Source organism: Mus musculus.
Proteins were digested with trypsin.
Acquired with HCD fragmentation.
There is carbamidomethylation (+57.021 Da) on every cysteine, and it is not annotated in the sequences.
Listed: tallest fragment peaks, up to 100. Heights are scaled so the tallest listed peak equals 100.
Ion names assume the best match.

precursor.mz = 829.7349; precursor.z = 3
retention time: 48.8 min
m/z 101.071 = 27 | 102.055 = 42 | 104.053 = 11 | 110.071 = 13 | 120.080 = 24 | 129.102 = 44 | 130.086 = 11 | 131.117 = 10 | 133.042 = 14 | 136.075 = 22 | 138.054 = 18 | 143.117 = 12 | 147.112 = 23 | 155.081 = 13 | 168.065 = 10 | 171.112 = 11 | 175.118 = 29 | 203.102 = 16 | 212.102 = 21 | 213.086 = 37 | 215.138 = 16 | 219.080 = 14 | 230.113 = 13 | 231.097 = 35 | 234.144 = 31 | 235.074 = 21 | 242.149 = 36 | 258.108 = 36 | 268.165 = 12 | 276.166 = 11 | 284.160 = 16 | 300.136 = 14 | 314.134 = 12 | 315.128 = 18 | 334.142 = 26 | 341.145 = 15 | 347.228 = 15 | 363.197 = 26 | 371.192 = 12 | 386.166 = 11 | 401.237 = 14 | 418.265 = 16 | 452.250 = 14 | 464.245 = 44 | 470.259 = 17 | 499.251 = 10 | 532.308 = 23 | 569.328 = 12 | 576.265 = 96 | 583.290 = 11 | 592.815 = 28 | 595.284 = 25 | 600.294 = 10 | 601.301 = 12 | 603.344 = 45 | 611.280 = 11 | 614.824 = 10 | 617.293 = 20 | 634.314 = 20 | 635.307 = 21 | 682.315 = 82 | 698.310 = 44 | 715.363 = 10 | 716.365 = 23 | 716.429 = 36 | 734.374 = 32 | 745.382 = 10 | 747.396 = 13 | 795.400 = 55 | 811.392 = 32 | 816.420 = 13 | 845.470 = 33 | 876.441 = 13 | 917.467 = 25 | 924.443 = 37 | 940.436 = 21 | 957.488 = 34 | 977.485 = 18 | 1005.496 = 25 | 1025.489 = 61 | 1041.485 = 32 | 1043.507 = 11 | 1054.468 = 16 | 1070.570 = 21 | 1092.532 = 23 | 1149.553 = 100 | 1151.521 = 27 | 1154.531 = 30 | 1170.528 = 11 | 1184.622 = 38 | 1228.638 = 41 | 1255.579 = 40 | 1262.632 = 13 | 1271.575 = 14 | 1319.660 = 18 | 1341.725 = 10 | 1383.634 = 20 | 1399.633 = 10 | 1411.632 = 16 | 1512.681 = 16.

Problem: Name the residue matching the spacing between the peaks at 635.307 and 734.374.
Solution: The separation is 99.067, consistent with valine (V) at residue mass 99.068.

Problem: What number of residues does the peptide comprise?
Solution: The peptide has 23 residues.

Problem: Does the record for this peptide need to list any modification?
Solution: Yes. Mods: oxidation on M1.

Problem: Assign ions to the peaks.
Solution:
175.118 → y1
276.166 → y2
363.197 → y3
464.245 → y4
595.284 → y5
682.315 → y6
795.400 → y7
924.443 → y8
1025.489 → y9
1154.531 → y10
1255.579 → y11
1383.634 → y13
1512.681 → y14
235.074 → b2
334.142 → b3
635.307 → b6
734.374 → b7
617.293 → b6-H2O
716.365 → b7-H2O
212.102 → GAT-H2O internal
230.113 → GAT internal
258.108 → EGA internal
315.128 → QEG internal
371.192 → LQE internal
386.166 → QEGA internal
401.237 → VSTL internal
470.259 → VLQE internal
101.071 → immonium Q
102.055 → immonium E
104.053 → immonium M

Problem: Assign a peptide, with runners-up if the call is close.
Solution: M[+15.9949]SVSTLVLQEGATETEISMTSTR
Confidence in the match: almost certain, 99%

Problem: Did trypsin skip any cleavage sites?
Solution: None present.

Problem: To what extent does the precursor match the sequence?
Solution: By calculation the m/z is 829.7366, which means an error of -2.1 ppm.

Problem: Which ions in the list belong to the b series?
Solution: b2, b3, b6 and b7.

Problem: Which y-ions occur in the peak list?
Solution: y1, y2, y3, y4, y5, y6, y7, y8, y9, y10, y11, y13 and y14.